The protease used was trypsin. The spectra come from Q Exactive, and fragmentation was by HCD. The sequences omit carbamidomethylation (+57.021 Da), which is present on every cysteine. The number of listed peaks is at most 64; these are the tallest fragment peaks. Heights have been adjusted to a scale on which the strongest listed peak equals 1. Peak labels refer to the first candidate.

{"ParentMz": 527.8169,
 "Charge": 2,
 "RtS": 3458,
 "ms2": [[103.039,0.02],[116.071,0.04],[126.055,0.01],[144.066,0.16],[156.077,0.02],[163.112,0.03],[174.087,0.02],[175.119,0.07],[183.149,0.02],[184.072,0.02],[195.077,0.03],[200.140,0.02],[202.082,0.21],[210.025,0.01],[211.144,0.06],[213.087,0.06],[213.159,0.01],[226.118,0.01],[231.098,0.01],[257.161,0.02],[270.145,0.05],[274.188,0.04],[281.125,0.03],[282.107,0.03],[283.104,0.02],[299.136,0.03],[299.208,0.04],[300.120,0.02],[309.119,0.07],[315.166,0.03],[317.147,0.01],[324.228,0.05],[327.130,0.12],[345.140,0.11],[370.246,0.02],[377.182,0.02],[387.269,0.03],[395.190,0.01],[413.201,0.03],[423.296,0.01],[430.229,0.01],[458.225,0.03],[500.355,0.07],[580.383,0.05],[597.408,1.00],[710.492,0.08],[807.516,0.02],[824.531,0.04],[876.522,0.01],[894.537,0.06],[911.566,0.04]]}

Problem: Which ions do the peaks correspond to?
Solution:
m/z 175.119: y(1)
m/z 274.188: y(2)
m/z 387.269: y(3)
m/z 500.355: y(4)
m/z 597.408: y(5)
m/z 299.208: y(5)^2+
m/z 710.492: y(6)
m/z 824.531: y(7)
m/z 911.566: y(8)
m/z 144.066: b(1)
m/z 231.098: b(2)
m/z 345.140: b(3)
m/z 458.225: b(4)
m/z 257.161: y(2)-NH3
m/z 370.246: y(3)-NH3
m/z 580.383: y(5)-NH3
m/z 807.516: y(7)-NH3
m/z 894.537: y(8)-NH3
m/z 213.087: b(2)-H2O
m/z 327.130: b(3)-H2O
m/z 116.071: a(1)
m/z 317.147: a(3)
m/z 430.229: a(4)
m/z 174.087: internal SN-CO
m/z 183.149: internal IP-CO
m/z 184.072: internal SN-H2O
m/z 202.082: internal SN
m/z 211.144: internal IP
m/z 213.159: internal IV
m/z 315.166: internal SNI
m/z 324.228: internal IPL
m/z 423.296: internal PLIV

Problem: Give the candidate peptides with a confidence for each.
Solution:
* [Acetyl]-TSNIPLIVR - 99%

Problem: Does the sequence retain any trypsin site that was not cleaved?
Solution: Zero missed sites.

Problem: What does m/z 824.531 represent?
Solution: You are looking at y(7) at m/z 824.531, which corresponds to the last 7 residues (NIPLIVR), charge 1+.